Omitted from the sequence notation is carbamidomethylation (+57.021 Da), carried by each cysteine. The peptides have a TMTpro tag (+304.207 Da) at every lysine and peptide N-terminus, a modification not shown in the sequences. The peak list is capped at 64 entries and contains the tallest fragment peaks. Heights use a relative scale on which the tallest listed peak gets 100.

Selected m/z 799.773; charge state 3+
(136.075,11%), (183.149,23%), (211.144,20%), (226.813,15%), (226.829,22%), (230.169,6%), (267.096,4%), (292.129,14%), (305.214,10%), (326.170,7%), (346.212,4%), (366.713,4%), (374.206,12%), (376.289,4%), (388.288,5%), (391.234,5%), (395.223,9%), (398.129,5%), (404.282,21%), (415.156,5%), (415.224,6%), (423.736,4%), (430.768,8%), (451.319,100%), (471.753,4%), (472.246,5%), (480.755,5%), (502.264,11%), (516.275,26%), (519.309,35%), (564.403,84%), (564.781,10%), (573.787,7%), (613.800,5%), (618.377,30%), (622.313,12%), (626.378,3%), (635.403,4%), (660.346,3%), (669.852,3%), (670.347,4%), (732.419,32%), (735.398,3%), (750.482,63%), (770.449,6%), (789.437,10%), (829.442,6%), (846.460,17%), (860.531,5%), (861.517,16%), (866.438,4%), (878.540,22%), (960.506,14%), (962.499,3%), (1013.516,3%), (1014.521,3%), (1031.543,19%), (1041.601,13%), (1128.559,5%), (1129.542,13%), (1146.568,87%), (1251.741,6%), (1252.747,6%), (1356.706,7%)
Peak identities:
451.32 → y1+
564.40 → y2+
750.48 → y3+
878.54 → y4+
1041.60 → y5+
1251.74 → y7+
626.38 → y7++
404.28 → b1+
519.31 → b2+
618.38 → b3+
732.42 → b4+
789.44 → b5+
846.46 → b6+
960.51 → b7+
1031.54 → b8+
1146.57 → b9+
1356.71 → b11+
860.53 → y4-H2O+
861.52 → y4-NH3+
829.44 → b6-NH3+
1014.52 → b8-NH3+
1128.56 → b9-H2O+
1129.54 → b9-NH3+
376.29 → a1+
183.15 → int PL-CO
211.14 → int PL
292.13 → int YQ
326.17 → int DPL
374.21 → int PLY
502.26 → int PLYQ
136.08 → imm(Y)
305.21 → whole tag
1252.75 → y7+ isotope
Possible peptides: {"VDVNGGNADPLYQWLK": "high, 99%"}
Molecular formula: C97[13C]14H171N23[15N]4O31
Intensity explained: 78%
Bond coverage: 14 of 15
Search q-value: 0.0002
Species: Bdellovibrio bacteriovorus
Residues whose order the peaks leave open: P10-L11

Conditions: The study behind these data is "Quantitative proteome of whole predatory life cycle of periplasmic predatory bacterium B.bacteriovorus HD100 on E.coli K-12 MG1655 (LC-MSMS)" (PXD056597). Sample species: Bdellovibrio bacteriovorus HD100. Conditions of this sample: strain: HD100 and K-12 MG1655; material: cell pellet; genotype: wild type; medium: Ca/HEPES buffer. The protease used was trypsin. Source instrument: Orbitrap Fusion Lumos.